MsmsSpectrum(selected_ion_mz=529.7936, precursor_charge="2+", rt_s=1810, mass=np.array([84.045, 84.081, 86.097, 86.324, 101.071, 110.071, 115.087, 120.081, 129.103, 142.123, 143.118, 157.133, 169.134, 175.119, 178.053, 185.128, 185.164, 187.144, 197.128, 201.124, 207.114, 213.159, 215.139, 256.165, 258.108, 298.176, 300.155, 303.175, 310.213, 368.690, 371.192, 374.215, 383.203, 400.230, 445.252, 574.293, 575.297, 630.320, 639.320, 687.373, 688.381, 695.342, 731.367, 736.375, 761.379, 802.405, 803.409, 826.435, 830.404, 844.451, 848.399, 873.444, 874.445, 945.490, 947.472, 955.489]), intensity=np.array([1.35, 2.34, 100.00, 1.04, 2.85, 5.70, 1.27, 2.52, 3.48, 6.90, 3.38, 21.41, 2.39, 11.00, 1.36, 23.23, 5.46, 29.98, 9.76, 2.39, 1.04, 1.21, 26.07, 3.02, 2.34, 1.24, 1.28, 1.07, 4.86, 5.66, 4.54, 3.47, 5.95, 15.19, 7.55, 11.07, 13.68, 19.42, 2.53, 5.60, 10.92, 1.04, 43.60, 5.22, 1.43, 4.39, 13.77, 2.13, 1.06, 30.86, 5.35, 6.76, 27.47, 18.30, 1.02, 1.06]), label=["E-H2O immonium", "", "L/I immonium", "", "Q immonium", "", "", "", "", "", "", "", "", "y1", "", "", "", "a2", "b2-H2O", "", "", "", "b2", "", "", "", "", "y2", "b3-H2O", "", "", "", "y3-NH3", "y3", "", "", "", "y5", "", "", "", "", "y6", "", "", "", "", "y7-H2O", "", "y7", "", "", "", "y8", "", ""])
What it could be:
- ITITTEPQR	0.99
Chemical formula: C45H79N13O16 | Monoisotopic mass: 1057.5768 Da | Matched intensity: 59% | Protein match: Glycosyl hydrolase (RAM_15145, A0A9R0NVP6) | Position in protein: 748-756 | Taxon: Amycolatopsis mediterranei | Residues whose order the peaks leave open: T5-E6
Probable co-eluting peptide: LAADIEAAQR (2+, m/z 529.29): b2 185.128, b3 256.165, b4 371.192, y3 374.215, y4 445.252, y5 574.293, y6 687.373, y7 802.405, y8 873.444

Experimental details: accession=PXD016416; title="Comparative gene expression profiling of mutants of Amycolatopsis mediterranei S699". This one is from Amycolatopsis mediterranei S699. Sample conditions: material: cells. Protease for the digest: trypsin. What were the spectra measured on? Q Exactive.